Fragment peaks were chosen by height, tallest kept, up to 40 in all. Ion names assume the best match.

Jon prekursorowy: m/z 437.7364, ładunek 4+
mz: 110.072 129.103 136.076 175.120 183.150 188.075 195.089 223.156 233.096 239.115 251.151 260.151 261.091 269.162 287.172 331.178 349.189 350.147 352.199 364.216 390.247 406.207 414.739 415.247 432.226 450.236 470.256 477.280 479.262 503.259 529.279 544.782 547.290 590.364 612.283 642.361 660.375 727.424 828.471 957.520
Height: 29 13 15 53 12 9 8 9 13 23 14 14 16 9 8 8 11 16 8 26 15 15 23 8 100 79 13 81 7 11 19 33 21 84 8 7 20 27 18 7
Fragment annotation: immonium H = 110.072, immonium Y = 136.076, y1 = 175.120, int. HL-CO = 223.156, int. ME-CO = 233.096, int. TH = 239.115, int. HL = 251.151, int. ME = 261.091, y5-NH3(2+) = 287.172, b3-H2O = 331.178, b3 = 349.189, int. THL = 352.199, y6(2+) = 364.216, y3 = 390.247, y7(2+) = 414.739, b4-H2O = 432.226, b4 = 450.236, y8-H2O(2+) = 470.256, y4 = 477.280, y8(2+) = 479.262, b5-H2O = 529.279, y9(2+) = 544.782, b5 = 547.290, y5 = 590.364, b6-H2O = 642.361, b6 = 660.375, y6 = 727.424, y7 = 828.471, y8 = 957.520
Proposed peptide: KGYTPLMETHLSSKR
How sure: high
PTMs: none; Monoisotopic mass: 1746.9087 Da; Intensity explained: 87%; Organism: Homo sapiens; Observed mass: 1746.916 Da; Order not fixed by the main ion series: K1-Y3, S13-K14

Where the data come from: Taxonomy: Homo sapiens. Peptides were produced with trypsin as the protease. MS/MS fragmentation: HCD.